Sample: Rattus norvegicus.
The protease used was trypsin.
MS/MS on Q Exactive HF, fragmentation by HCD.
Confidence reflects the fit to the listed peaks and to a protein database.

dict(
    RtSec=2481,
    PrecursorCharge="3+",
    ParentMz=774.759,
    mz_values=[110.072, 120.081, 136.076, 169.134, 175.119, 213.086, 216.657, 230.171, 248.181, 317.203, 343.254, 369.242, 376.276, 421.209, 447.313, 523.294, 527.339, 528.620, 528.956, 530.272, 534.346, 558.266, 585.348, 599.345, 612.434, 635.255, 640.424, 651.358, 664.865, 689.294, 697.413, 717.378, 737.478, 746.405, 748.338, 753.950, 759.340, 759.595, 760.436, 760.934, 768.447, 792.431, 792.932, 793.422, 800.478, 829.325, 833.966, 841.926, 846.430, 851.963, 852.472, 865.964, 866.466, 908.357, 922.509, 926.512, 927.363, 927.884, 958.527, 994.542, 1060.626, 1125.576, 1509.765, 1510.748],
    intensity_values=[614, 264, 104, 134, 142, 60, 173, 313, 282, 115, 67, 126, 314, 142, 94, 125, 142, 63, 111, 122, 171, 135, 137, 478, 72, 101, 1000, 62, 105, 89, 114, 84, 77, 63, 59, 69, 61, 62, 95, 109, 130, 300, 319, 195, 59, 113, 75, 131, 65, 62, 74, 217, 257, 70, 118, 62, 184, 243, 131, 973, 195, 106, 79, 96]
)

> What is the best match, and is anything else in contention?
(+229.16)-SPLLPPPEHMPEAYSAK(+229.16)
Probability: 0.99
Alternatives: n/a

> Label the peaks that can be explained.
376.276 y(1); 447.313 y(2); 534.346 y(3); 697.413 y(4); 768.447 y(5); 994.542 y(7); 1125.576 y(8); 841.926 y(13)²⁺; 317.203 b(1); 527.339 b(3); 640.424 b(4); 737.478 b(5); 1060.626 b(8); 599.345 b(9)²⁺; 664.865 b(10)²⁺; 612.434 a(4); 421.209 int(PPPE); 558.266 int(PPPEH); 110.072 immonium H; 136.076 immonium Y; 230.171 whole tag

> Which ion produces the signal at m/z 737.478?
The peak at m/z 737.478 is assigned to b(5), which represents the first 5 residues (SPLLP), charge 1+.

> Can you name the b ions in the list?
b1, b3, b4, b5, b8, b9 and b10.

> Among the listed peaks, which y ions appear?
y1, y2, y3, y4, y5, y7, y8 and y13.

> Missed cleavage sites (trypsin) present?
No, none.